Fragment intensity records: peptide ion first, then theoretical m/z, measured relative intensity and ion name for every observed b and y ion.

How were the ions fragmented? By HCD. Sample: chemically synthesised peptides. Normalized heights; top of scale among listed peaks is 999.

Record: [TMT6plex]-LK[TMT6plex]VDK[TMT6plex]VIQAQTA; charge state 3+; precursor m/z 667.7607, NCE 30
<peaks>
(191.103; 750) y2
(319.161; 125) y3
(343.254; 42) b1
(350.760; 125) b2++
(400.294; 125) b3++
(457.807; 999) b4++
(518.257; 83) y5
(631.341; 42) y6
(636.436; 167) b5++
(685.971; 416) b6++
(742.513; 583) b7++
(806.542; 874) b8++
(830.014; 42) y11++
(842.060; 750) b9++
(906.090; 832) b10++
(1087.667; 167) y8
</peaks>

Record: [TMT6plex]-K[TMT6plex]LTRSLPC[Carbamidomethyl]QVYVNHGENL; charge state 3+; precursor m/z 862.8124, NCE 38
<peaks>
(132.102; 40) y1
(246.145; 100) y2
(294.218; 60) b1++
(479.334; 120) b4++
(522.850; 100) b5++
(569.268; 190) y5
(579.392; 100) b6++
(587.428; 240) b1
(707.934; 140) b8++
(771.963; 989) b9++
(821.497; 999) b10++
(903.029; 999) b11++
(952.563; 480) b12++
(1009.585; 949) b13++
(1157.777; 70) b6
</peaks>

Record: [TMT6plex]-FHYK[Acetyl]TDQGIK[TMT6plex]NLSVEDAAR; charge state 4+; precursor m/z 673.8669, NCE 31
<peaks>
(175.119; 230) y1
(317.193; 370) y3
(377.239; 110) b1
(424.237; 629) b4++
(432.220; 190) y4
(474.761; 120) b5++
(514.298; 999) b2
(532.274; 629) b6++
(561.263; 210) y5
(573.659; 130) b10+++
(596.303; 130) b7++
(624.814; 380) b8++
(649.368; 350) b12+++
(660.331; 230) y6
(666.378; 519) y10++
(677.361; 260) b3
(722.920; 150) y11++
(747.363; 529) y7
(751.430; 829) y12++
(815.460; 649) y13++
(816.437; 300) b17+++
(847.466; 280) b4
(872.973; 460) y14++
(923.497; 839) y15++
(1008.550; 230) y16++
(1063.541; 140) b6
</peaks>

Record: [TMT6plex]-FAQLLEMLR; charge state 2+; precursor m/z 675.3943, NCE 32
<peaks>
(175.119; 759) y1
(288.203; 50) y2
(377.239; 400) b1
(419.243; 490) y3
(448.276; 230) b2
(548.286; 70) y4
(576.334; 350) b3
(661.370; 120) y5
(689.418; 529) b4
(774.454; 170) y6
(802.502; 360) b5
(902.513; 220) y7
(931.545; 999) b6
(973.550; 599) y8
(1062.586; 509) b7
(1175.670; 310) b8
</peaks>

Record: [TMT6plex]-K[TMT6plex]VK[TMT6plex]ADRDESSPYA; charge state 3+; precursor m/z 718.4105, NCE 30
<peaks>
(253.118; 105) y2
(350.171; 578) y3
(437.203; 53) y4
(522.381; 53) b3++
(557.899; 53) b4++
(587.428; 53) b1
(615.413; 999) b5++
(750.977; 316) b7++
(783.902; 79) y12++
(815.498; 79) b8++
(859.014; 131) b9++
(902.530; 500) b10++
(924.406; 342) y8
</peaks>

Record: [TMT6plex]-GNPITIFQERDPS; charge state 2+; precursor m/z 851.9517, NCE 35
<peaks>
(203.103; 200) y2
(287.192; 280) b1
(318.130; 30) y3
(401.235; 709) b2
(474.231; 160) y4
(498.287; 110) b3
(603.273; 30) y5
(611.371; 220) b4
(693.391; 200) b10++
(712.419; 250) b5
(750.904; 999) b11++
(799.430; 50) b12++
(825.503; 180) b6
(878.400; 130) y7
(972.572; 90) b7
(991.484; 60) y8
(1092.532; 150) y9
(1205.616; 20) y10
(1229.673; 30) b9
(1302.669; 200) y11
(1416.712; 30) y12
</peaks>

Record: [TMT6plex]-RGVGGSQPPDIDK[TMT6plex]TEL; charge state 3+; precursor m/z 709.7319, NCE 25
<peaks>
(372.222; 20) b6++
(436.251; 390) b7++
(484.777; 210) b8++
(533.304; 10) b9++
(580.324; 30) y8++
(590.817; 500) b10++
(628.850; 999) y9++
(647.359; 50) b11++
(704.873; 180) b12++
(719.450; 110) y4
(743.436; 20) b6
(834.477; 80) y5
(871.495; 360) b7
(883.502; 30) b13++
(947.561; 150) y6
(1062.588; 20) y7
(1159.641; 110) y8
(1256.694; 90) y9
</peaks>

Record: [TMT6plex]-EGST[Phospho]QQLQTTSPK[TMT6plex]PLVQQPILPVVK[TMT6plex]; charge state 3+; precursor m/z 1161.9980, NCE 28
<peaks>
(359.213; 170) b1
(376.276; 420) y1
(416.234; 50) b2
(475.344; 140) y2
(503.266; 70) b3
(671.465; 999) y4
(684.280; 200) b4
(780.508; 210) y12++
(784.549; 260) y5
(812.339; 60) b5
(897.633; 50) y6
(940.397; 160) b6
(959.137; 70) y13++
(962.993; 749) b13++
(994.686; 959) y7
(1007.663; 679) y14++
(1051.179; 330) y15++
(1053.482; 190) b7
(1068.061; 290) b15++
(1101.703; 230) y16++
(1117.595; 509) b16++
(1152.227; 280) y17++
(1181.625; 450) b17++
(1216.256; 290) y18++
(1245.654; 739) b18++
(1250.803; 210) y9
(1272.798; 210) y19++
(1336.828; 110) y20++
(1349.872; 100) y10
(1350.722; 170) b20++
(1400.857; 330) y21++
(1407.264; 270) b21++
(1554.859; 60) b24++
(1560.009; 180) y12
(1924.978; 50) b13
</peaks>

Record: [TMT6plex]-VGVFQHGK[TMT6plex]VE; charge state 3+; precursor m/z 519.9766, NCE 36
<peaks>
(148.060; 10) y1
(329.239; 70) b1
(386.260; 120) b2
(399.737; 579) y5++
(449.261; 170) b6++
(463.766; 30) y6++
(477.772; 190) b7++
(485.328; 799) b3
(537.301; 40) y7++
(604.387; 230) y3
(615.346; 40) y9++
(632.397; 589) b4
(656.401; 10) b8++
(661.408; 999) y4
(760.456; 569) b5
(798.467; 280) y5
(926.526; 10) y6
(1073.594; 10) y7
</peaks>

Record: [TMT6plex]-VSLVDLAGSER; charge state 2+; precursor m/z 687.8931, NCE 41
<peaks>
(175.119; 579) y1
(304.162; 70) y2
(329.239; 350) b1
(391.194; 30) y3
(416.271; 330) b2
(448.215; 100) y4
(519.252; 80) y5
(529.355; 330) b3
(628.423; 180) b4
(632.336; 999) y6
(743.450; 979) b5
(747.363; 120) y7
(846.432; 90) y8
(856.534; 170) b6
(927.571; 80) b7
(959.516; 80) y9
(984.593; 50) b8
(1046.548; 330) y10
(1071.625; 20) b9
</peaks>